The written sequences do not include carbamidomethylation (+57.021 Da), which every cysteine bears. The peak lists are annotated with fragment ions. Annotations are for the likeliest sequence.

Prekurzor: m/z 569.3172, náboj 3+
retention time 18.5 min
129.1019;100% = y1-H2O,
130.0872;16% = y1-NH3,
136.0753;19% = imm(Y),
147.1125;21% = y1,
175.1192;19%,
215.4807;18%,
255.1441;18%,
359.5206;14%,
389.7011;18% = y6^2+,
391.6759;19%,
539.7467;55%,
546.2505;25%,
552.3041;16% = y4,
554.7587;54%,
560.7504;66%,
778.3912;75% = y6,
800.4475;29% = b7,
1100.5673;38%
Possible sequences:
  KSKVDELKPEYIEK (confidence 0.90)
PTMs: none | Elemental formula: C77H128N18O25 | Share of listed intensity explained: 47% | Species: Aspergillus brasiliensis | Residues the ladder does not order: K1-L7, P9-E10, Y11-E13

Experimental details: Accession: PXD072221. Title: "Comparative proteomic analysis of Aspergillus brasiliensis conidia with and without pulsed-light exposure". The sample analysed here came from Aspergillus brasiliensis CBS 101740. Sample details: strain: CBS 101740; material: conidia; treatment: pulsed light; dose: 1.24 J/cm2. The proteins underwent trypsin digestion. Acquisition was done on Q Exactive HF.